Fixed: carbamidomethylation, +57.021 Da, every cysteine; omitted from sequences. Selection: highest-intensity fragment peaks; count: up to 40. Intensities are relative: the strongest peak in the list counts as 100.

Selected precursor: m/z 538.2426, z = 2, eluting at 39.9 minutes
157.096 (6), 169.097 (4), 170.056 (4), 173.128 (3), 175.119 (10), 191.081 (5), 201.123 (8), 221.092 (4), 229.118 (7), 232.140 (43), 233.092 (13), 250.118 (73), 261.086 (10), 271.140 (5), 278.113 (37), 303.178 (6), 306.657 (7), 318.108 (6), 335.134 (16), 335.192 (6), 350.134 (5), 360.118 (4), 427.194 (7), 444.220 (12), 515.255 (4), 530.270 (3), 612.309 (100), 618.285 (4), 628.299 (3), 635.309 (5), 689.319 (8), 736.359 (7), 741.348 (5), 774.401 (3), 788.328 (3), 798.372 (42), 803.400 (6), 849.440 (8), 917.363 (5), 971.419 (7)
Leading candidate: NYGEPAPDGR
Posterior probability: 0.99
Molecular formula: C45H66N14O17
Error: -2.2 ppm
Cleavages seen: 7 of 9
Taxon: Ruegeria pomeroyi
Assignments:
ion	m/z
internal-PA	169.097
y1	175.119
internal-YG	221.092
y2	232.140
a2	250.118
b2-NH3	261.086
b2	278.113
y6++	306.657
b3-NH3	318.108
b3	335.134
internal-YGE	350.134
y4-NH3	427.194
y4	444.220
y5	515.255
y6	612.309
y7	741.348
y8	798.372

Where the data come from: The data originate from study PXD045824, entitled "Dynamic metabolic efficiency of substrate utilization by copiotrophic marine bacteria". The study's record names Alteromonas macleodii and Ruegeria pomeroyi DSS-3. Sample conditions: strain: DSS-3; material: cells; medium: acetate. Proteolysis: trypsin. Data were collected on Orbitrap Fusion.